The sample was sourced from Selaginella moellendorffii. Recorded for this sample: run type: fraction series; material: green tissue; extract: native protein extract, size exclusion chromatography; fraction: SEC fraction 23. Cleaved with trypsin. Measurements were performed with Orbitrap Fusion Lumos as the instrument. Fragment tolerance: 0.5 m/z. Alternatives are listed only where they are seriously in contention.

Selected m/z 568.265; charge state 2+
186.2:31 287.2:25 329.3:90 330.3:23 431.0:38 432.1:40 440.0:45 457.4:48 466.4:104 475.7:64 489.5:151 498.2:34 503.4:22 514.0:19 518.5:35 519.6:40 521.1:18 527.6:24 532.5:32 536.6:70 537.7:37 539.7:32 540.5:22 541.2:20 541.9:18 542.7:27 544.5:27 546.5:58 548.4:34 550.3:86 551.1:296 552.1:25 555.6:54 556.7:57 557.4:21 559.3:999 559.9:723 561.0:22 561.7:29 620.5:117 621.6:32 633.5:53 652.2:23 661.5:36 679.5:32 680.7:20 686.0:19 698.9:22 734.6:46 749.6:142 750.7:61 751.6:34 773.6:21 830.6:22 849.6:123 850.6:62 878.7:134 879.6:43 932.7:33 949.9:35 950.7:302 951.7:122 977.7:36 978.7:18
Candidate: GQTDTDETLR, confident
Mods: none; Molecular formula: C44H74N14O21; Monoisotopic mass: 1134.5153 Da; Explained intensity: 37%; Observed mass: 1134.515 Da; Order not shown by the fragments: G1-Q2, E7-R10
Peak identities: b2 186.2, b3 287.2, b5 503.4, y4 518.5, p-H2O^2 559.3, y5 633.5, y6 734.6, b8-H2O 830.6, y7 849.6, y7+i 850.6, y8-H2O 932.7, y8 950.7, y8+i 951.7